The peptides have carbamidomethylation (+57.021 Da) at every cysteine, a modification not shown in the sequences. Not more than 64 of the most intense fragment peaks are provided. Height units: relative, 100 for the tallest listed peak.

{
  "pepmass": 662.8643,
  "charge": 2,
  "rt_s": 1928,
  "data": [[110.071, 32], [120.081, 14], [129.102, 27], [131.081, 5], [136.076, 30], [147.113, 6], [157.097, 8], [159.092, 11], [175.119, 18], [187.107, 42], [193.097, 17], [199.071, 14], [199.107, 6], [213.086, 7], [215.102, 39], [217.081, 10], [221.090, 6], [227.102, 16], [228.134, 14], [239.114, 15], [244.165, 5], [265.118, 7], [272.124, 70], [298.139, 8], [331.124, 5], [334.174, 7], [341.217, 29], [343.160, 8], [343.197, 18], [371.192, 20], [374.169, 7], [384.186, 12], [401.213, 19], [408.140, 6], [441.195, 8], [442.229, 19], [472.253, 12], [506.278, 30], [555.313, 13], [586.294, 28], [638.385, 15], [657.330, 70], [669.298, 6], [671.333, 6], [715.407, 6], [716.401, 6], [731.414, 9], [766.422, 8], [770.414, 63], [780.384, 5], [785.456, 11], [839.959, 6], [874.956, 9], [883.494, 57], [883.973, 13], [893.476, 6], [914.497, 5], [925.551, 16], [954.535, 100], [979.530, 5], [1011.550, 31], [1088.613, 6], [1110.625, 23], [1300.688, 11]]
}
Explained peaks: y9 at 954.535; b3 at 272.124; y6 at 657.330; y7 at 770.414; y8 at 883.494; a2 at 187.107; b2 at 215.102; int. GVAL at 341.217; y5 at 586.294; int. VG-CO at 129.102; y11 at 1110.625; b4 at 371.192; y3 at 401.213; b5 at 442.229; a4 at 343.197; y1 at 175.119; int. PE at 227.102; int. GVA at 228.134; b6 at 555.313; y3-NH3 at 384.186; y4 at 472.253; int. VG at 157.097; int. APE at 298.139; int. PE-CO at 199.107
Best match: DVGVALLANAPER (confident, 99%)
Theoretical neutral mass: 1323.7147 Da; Precursor mass error: -0.5 ppm; Matched intensity: 63%; Cleavages seen: 10 of 12; Protein match: Endoplasmic reticulum transmembrane helix translocase (ATP13A1, Q9HD20); Location: 876-888; Species: Homo sapiens; Order not shown by the fragments: D1-V2, P11-E12

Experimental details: In terms of species, the sample is from Homo sapiens. Recorded for this sample: run type: fraction series; strain: Hep3B; material: cells; health: hepatocellular carcinoma; method: Q Exactive, data-dependent LC-MS/MS; fraction: fraction 4. Fragment ions were generated by HCD.